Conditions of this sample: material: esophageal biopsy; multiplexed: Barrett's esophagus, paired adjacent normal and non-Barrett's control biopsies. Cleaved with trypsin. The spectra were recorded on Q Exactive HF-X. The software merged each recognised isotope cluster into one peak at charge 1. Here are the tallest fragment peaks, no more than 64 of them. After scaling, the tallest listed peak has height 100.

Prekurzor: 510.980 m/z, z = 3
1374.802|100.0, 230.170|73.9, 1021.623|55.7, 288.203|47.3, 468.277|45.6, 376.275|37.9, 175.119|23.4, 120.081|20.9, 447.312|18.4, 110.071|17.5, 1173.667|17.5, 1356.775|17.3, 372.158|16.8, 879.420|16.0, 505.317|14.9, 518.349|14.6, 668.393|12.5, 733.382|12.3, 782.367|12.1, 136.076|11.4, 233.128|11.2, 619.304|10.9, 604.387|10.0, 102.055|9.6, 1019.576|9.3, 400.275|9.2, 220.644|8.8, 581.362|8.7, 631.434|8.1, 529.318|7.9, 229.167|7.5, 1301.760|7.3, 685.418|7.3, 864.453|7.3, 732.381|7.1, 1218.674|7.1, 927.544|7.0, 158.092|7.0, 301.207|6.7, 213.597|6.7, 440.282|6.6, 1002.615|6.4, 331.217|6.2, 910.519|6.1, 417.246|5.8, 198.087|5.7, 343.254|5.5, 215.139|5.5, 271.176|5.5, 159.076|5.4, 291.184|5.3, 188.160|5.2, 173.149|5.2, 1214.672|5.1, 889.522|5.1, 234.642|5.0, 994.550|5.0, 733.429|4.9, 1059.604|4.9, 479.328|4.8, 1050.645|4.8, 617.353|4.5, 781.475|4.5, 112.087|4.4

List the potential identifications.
{"[TMT6plex]-AVERLEVEK[TMT6plex]": "99%"}

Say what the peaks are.
102.055 E immonium
112.087 R-NH3 immonium
230.170 whole tag
301.207 b1
376.275 y1
400.275 b2
505.317 y2
529.318 b3
604.387 y3
668.393 b4-NH3
685.418 b4
733.429 y4
781.475 b5-NH3
910.519 b6-NH3
927.544 b6
1002.615 y6

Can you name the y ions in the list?
y1, y2, y3, y4 and y6.